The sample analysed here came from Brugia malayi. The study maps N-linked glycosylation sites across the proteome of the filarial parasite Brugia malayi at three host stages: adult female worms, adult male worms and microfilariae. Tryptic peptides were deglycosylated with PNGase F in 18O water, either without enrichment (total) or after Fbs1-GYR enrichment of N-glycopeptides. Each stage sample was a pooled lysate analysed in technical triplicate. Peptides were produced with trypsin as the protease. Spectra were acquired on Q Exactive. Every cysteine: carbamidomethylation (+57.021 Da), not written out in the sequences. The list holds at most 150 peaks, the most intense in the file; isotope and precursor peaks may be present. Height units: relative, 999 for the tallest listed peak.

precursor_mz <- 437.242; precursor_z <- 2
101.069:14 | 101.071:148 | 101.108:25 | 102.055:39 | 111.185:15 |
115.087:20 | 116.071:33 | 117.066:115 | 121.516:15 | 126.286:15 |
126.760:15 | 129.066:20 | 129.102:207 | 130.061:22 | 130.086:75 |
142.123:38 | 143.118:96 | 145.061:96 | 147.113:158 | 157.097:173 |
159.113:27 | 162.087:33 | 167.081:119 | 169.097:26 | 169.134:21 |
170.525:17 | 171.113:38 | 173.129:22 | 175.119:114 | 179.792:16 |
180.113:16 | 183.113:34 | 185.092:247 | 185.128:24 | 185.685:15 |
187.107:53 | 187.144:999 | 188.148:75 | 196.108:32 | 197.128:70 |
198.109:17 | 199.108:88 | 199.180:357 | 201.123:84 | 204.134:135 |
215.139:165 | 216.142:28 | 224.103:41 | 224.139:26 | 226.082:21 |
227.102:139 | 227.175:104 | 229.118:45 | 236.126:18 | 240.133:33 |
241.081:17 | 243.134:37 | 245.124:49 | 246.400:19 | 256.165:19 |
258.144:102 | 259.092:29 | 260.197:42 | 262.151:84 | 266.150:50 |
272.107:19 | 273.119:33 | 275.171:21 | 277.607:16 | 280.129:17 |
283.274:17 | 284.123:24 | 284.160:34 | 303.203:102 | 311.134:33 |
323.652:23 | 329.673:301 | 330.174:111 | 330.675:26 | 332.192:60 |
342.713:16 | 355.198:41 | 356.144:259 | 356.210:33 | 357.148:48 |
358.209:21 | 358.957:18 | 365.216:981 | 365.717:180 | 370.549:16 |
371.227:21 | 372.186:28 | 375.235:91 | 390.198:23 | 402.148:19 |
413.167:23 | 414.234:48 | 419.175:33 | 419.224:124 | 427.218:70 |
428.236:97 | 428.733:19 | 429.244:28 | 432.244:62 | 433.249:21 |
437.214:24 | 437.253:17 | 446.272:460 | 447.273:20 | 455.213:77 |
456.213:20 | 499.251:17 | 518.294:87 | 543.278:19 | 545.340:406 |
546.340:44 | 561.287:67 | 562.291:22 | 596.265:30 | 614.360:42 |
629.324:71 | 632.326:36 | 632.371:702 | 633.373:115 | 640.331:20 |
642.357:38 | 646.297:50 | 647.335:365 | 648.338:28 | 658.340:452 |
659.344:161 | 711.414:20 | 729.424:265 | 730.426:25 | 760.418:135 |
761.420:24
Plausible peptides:
1) GSPSVALSR, near certain
Elemental formula: C36H64N12O13; Matched intensity: 36%; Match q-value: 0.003
Fragment matches: a2 = 117.066; b2 = 145.061; y1 = 175.119; b3-H2O = 224.103; int. SVA-H2O = 240.133; y2-NH3 = 245.124; int. SVA = 258.144; y2 = 262.151; int. PSV-H2O = 266.150; int. PSV = 284.160; b4-H2O = 311.134; int. PSVA = 355.198; y7-H2O²⁺ = 356.210; y3-NH3 = 358.209; y7²⁺ = 365.216; y7²⁺ M+1 = 365.717; int. SVAL = 371.227; y3 = 375.235; parent-H2O²⁺ = 428.236; y4 = 446.272; y4 M+1 = 447.273; b6 = 499.251; y5 = 545.340; y5 M+1 = 546.340; y6-H2O = 614.360; y6 = 632.371; y6 M+1 = 633.373; y7-H2O = 711.414; y7 = 729.424; y7 M+1 = 730.426